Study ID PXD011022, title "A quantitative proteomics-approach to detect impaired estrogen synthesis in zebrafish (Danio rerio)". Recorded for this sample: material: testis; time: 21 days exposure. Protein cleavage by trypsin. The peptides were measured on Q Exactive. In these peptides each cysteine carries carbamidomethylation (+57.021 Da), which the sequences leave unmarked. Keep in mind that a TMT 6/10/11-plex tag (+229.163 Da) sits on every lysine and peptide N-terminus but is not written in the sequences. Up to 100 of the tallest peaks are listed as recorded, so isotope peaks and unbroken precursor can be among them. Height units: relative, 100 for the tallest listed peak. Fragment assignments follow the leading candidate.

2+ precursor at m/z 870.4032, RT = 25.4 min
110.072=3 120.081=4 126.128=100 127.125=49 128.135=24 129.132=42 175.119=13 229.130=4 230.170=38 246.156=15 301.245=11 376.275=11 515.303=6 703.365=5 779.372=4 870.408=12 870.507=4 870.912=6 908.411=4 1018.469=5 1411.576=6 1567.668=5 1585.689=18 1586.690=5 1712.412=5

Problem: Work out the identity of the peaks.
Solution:
m/z 120.081: immonium F
m/z 126.128: reporter
m/z 127.125: reporter
m/z 128.135: reporter
m/z 129.132: reporter
m/z 175.119: y1
m/z 229.130: y2-NH3
m/z 230.170: whole tag
m/z 246.156: y2
m/z 301.245: a1
m/z 515.303: b3
m/z 703.365: b5
m/z 779.372: y7
m/z 870.408: prec(2+)
m/z 870.912: prec(2+) isotope
m/z 908.411: y8
m/z 1018.469: b8
m/z 1411.576: y13

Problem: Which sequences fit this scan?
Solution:
1) VGEGMEEGEFAEAR: 0.99

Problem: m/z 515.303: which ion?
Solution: m/z 515.303 is due to b3, that is, the first 3 residues (VGE), charge 1+.

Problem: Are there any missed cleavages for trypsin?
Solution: Missed cleavages: none.

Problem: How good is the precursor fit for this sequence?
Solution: Calculated m/z: 870.4090; error: -6.7 ppm.

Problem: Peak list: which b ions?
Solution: b3, b5 and b8.